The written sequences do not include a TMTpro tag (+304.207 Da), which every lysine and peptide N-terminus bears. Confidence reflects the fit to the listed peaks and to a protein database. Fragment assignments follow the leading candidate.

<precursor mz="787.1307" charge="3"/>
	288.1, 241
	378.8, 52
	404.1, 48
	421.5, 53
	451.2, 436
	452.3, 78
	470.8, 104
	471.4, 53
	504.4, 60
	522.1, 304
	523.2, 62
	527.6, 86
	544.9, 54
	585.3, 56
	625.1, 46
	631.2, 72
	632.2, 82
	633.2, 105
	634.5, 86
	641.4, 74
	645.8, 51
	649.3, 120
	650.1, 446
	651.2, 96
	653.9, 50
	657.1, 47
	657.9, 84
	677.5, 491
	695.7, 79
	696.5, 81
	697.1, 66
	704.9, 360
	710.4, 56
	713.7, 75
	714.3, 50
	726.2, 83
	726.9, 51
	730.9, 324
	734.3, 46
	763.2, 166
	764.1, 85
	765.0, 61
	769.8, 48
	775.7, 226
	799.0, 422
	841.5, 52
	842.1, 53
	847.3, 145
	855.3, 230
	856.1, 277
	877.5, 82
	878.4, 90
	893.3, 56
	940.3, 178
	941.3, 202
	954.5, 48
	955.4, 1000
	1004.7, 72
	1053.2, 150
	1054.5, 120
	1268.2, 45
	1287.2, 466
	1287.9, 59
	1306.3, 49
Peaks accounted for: 451.2 [y1], 522.1 [y2], 650.1 [y3], 763.2 [y4], 625.1 [y8^2], 1306.3 [y9], 653.9 [y9^2], 404.1 [b1], 631.2 [b3], 841.5 [b5], 940.3 [b6], 470.8 [b6^2], 1053.2 [b7], 677.5 [b10^2], 734.3 [b11^2], 799.0 [b12^2], 855.3 [b13^2], 955.4 [b15^2], 632.2 [y3-18], 633.2 [y3-17], 452.3 [y1 iso1], 523.2 [y2 iso1], 651.2 [y3 iso1], 764.1 [y4 iso1]
Peptide matches:
* VLNPIVIGNENEIQAK - 99%
Modified residues: only the fixed ones; Error: -2.8 ppm; Share of listed intensity explained: 52%; Neutral mass: 2358.370 Da

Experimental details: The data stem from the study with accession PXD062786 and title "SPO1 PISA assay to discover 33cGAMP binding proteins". Sample origin: Bacillus phage SPO1. Sample conditions: material: phage-infected cell lysate; extract: soluble protein after heat treatment (PISA); multiplexed conditions: buffer control, 3′3′-cGAMP 200 µM, 3′3′-cGG 200 µM; heat gradient 48–58 °C. Proteins were digested with trypsin. For these measurements the instrument was Orbitrap Eclipse and fragmentation was done by CID. Fragment masses are of low resolution, good to about 0.5 m/z.